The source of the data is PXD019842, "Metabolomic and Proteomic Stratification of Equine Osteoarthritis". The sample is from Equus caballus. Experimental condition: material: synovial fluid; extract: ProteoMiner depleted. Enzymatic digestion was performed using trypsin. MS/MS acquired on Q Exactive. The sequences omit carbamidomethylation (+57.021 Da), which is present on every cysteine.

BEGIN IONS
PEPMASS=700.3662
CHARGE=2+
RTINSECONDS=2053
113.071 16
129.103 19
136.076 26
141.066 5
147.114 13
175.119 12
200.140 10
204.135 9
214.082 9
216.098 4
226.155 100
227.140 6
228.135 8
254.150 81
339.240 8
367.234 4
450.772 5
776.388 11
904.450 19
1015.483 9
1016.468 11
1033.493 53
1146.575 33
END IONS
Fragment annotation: 147.114 y1, 776.388 y6, 904.450 y7, 1033.493 y8, 1146.575 y9, 141.066 b1, 254.150 b2, 367.234 b3, 129.103 y1-18, 1015.483 y8-18, 1016.468 y8-17, 113.071 a1, 226.155 a2, 339.240 a3, 216.098 internal-TN
Hits:
1) [Delta:H(2)C(2)]-NLIEQTNEERK - 0.85
Modifications: an acetaldehyde adduct on the N-terminus
Calculated monoisotopic mass: 1398.7103 Da
Mass error: +5.4 ppm
Explained intensity: 82%
Backbone bonds with an ion: 6 of 10
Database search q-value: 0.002
Protein: Clusterin (CLU, Q29482)
Protein positions: 57-67
Precursor neutral mass: 1398.718 Da
Order not shown by the fragments: T6-R10